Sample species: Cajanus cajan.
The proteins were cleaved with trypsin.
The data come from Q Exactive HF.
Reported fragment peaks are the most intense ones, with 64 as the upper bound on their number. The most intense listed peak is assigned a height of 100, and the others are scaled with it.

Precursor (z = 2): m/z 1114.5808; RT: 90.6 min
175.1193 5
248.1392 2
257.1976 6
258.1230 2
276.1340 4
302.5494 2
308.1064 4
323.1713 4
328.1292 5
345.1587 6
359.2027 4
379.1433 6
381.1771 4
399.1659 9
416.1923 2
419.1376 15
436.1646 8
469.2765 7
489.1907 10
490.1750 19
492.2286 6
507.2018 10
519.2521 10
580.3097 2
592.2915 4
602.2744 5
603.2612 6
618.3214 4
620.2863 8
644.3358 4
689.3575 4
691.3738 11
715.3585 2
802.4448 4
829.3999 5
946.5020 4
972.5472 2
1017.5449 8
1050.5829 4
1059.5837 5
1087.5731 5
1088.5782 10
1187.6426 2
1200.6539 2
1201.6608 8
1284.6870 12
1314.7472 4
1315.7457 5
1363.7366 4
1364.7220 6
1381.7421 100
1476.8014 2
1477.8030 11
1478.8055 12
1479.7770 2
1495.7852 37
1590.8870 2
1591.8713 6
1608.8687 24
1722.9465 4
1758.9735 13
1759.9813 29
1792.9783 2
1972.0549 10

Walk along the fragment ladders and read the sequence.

Neutral mass 2227.147 Da (precursor m/z 1114.5808, 2+).

y-ion series, C-terminus onward, starting at 19.018 (water plus a proton):
y1 175.1193: +156.1015 = R
y? 519.2521: +344.1328 = an unresolved gap
y? 618.3214: +99.0693 = V
y? 689.3575: +71.0361 = A
y? 802.4448: +113.0873 = L/I
y? 972.5472: +170.1024 = a gap, perhaps A + V, or G + L/I
y? 1059.5837: +87.0365 = S
y? 1187.6426: +128.0589 = Q
y? 1284.6870: +97.0444 = P
y? 1381.7421: +97.0551 = P
y? 1495.7852: +114.0431 = N
y? 1608.8687: +113.0835 = L/I
y? 1792.9783: +184.1096 = a gap, perhaps A + L/I
From the last y ion to the intact peptide (MH+): 435.18 = an unresolved gap

For the b series, read from the N-terminus and start from a proton (1.007):
b2 276.1340: +275.1267 = a gap, perhaps F + Q, or K + M(+15.99)
b3 436.1646: +160.0306 = C(+57.02)
b4 507.2018: +71.0372 = A
b5 620.2863: +113.0845 = L/I

So far the sequence reads <gap 275.1267>C[+57.0215]ALLNPPQS<gap 170.1024>LAV<gap 344.1328>R, with masses in place of the unread parts. Mass does not tell L from I, so L stands for either.

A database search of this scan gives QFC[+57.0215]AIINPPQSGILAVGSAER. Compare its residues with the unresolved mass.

QF weighs 275.127, for the gap of 275.1267.
GI weighs 170.106, for the gap of 170.1024.
GSAE weighs 344.133, for the gap of 344.1328.
The whole peptide comes to 2227.142 Da, against 2227.147 measured.

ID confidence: 99%
Ions assigned: 175.1193 [y1] | 248.1392 [a2] | 258.1230 [b2-H2O] | 276.1340 [b2] | 308.1064 [int FC[+57.0215]] | 323.1713 [int PPQ] | 345.1587 [int C[+57.0215]AI] | 379.1433 [int FC[+57.0215]A] | 419.1376 [b3-NH3] | 436.1646 [b3] | 489.1907 [b4-H2O] | 490.1750 [b4-NH3] | 492.2286 [int FC[+57.0215]AI] | 507.2018 [b4] | 519.2521 [y5] | 580.3097 [int PPQSGI] | 592.2915 [a5] | 602.2744 [b5-H2O] | 603.2612 [b5-NH3] | 618.3214 [y6] | 620.2863 [b5] | 689.3575 [y7] | 691.3738 [y14++] | 715.3585 [b6-H2O] | 802.4448 [y8] | 829.3999 [b7-H2O] | 972.5472 [y10] | 1059.5837 [y11] | 1187.6426 [y12] | 1284.6870 [y13] | 1363.7366 [y14-H2O] | 1364.7220 [y14-NH3] | 1381.7421 [y14] | 1495.7852 [y15] | 1608.8687 [y16] | 1792.9783 [y18]
Likely interfering peptide: KKPDPAIYLLAASTLGVEPSR (2+), giving 257.1976 [b2] | 359.2027 [y3] | 469.2765 [b4] | 644.3358 [y6] | 1087.5731 [y11] | 1200.6539 [y12] | 1476.8014 [y14]